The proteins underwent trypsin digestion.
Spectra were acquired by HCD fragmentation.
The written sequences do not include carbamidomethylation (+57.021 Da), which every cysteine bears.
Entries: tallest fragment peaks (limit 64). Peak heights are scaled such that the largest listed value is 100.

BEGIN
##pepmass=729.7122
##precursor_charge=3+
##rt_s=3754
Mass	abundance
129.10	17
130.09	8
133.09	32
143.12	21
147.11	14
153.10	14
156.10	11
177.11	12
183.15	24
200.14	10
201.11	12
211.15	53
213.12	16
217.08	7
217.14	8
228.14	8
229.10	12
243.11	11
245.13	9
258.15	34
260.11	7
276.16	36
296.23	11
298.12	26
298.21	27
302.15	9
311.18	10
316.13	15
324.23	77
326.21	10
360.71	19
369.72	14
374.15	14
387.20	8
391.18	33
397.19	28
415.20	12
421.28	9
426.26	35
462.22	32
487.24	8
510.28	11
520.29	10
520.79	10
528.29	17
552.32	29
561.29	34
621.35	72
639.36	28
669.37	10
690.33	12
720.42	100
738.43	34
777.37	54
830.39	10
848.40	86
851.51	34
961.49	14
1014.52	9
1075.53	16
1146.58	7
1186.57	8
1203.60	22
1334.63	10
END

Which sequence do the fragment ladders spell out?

The precursor ion at m/z 729.7122 carries charge 3+, so its neutral mass is 2186.115 Da.

From the C-terminus, the y series, with water plus one proton (19.018) as its origin:
y1 147.11: +128.09 = K
y2 276.16: +129.05 = E
y3 391.18: +115.02 = D
y4 462.22: +71.04 = A
y5 561.29: +99.07 = V
y6 690.33: +129.04 = E
y7 777.37: +87.04 = S
y8 848.40: +71.03 = A
y9 961.49: +113.09 = L/I
y10 1075.53: +114.04 = N
y ion 1203.60: +128.07 = perhaps Q, or A + G (order unknown)
y ion 1334.63: +131.03 = M
Mass difference, last y ion to MH+: 852.49 = residues not identified by this step

The b-ion series, read from the N-terminus, with a start of 1.007 (one proton):
b1 156.10: +155.09 = L/I with the terminal +42.01
b2 213.12: +57.02 = G
b3 326.21: +113.09 = L/I

Joining the ladders at b 326.21 and y 1334.63: 527.29 = residues not identified by this step

The steps fix [+42.0106]-LGL(527.29 Da)M(128.07 Da)NLASEVADEK, where a mass stands for residues that they leave open. Mass does not tell L from I, so L stands for either.

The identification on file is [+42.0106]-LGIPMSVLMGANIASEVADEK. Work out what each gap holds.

PMSVL weighs 527.278, for the gap of 527.29.
GA weighs 128.059, for the gap of 128.07.
Calculated mass 2186.096 Da; observed 2186.115 Da.

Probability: 99%
Ions assigned: 129.10 = y1-H2O, 130.09 = y1-NH3, 147.11 = y1, 156.10 = b1, 213.12 = b2, 243.11 = internal-GAN, 258.15 = y2-H2O, 260.11 = internal-MGA, 276.16 = y2, 298.12 = internal-PMS-H2O, 298.21 = a3, 302.15 = internal-LMG, 316.13 = internal-PMS, 326.21 = b3, 374.15 = internal-MGAN, 391.18 = y3, 415.20 = internal-PMSV, 462.22 = y4, 561.29 = y5, 690.33 = y6, 777.37 = y7, 830.39 = y8-H2O, 848.40 = y8, 961.49 = y9, 1075.53 = y10, 1186.57 = y12-NH3, 1203.60 = y12, 1334.63 = y13